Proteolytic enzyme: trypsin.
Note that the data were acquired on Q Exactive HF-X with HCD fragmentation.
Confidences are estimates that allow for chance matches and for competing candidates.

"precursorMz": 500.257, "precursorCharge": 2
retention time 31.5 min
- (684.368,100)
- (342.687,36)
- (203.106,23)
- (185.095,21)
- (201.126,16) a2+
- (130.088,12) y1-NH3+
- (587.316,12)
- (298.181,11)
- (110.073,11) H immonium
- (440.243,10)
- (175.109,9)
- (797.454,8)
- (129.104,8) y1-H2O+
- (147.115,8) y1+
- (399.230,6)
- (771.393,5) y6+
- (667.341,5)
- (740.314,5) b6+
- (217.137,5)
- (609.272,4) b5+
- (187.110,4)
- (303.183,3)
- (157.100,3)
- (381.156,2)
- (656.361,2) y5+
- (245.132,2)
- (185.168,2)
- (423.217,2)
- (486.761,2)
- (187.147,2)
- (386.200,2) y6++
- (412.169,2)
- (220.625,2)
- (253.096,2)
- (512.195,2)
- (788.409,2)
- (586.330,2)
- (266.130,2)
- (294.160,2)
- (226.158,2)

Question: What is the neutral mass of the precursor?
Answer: 998.499 Da, found by subtracting 1.00728 from the m/z and multiplying the difference by 2.

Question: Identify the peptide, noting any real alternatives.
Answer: DIDHQMIK [99%]

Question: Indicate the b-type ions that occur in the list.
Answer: b5 and b6.